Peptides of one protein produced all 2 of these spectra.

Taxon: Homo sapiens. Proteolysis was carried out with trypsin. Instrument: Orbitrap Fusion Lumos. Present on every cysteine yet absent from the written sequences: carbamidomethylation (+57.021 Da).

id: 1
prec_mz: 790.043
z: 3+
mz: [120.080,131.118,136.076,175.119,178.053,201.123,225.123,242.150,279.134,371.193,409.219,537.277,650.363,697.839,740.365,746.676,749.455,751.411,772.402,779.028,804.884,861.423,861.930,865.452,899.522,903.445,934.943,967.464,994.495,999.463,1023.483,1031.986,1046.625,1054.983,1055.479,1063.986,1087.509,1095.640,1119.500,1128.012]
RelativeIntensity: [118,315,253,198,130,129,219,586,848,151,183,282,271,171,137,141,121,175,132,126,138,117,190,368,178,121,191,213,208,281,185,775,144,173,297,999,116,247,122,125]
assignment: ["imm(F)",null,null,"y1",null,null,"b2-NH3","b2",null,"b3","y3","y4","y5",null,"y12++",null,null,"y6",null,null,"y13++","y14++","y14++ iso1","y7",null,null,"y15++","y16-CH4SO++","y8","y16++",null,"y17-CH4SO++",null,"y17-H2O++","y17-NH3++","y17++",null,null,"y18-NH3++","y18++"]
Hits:
1. LQEEM(+15.99)LQ(+0.98)REEAENTLQSFR (0.98)

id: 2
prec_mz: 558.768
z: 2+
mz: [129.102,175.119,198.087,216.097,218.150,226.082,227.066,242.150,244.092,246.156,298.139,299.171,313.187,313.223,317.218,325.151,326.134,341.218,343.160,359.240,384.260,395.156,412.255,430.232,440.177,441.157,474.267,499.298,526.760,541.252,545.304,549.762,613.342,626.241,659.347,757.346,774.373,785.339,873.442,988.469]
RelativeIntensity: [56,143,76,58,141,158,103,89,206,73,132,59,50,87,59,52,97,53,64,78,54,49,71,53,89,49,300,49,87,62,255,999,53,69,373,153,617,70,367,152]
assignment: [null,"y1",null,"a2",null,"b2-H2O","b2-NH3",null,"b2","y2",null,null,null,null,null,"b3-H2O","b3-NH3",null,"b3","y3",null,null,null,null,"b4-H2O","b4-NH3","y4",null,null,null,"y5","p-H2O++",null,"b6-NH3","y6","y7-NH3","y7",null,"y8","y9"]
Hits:
1. QDVDNAS(+27.99)LAR (0.90)

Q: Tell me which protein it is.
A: Vimentin (VIM, P08670).

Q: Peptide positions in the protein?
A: LQEEMLQREEAENTLQSFR (189-207), QDVDNASLAR (208-217).

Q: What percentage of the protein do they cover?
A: Residues covered: 29; residues in the protein: 466; coverage: 6%.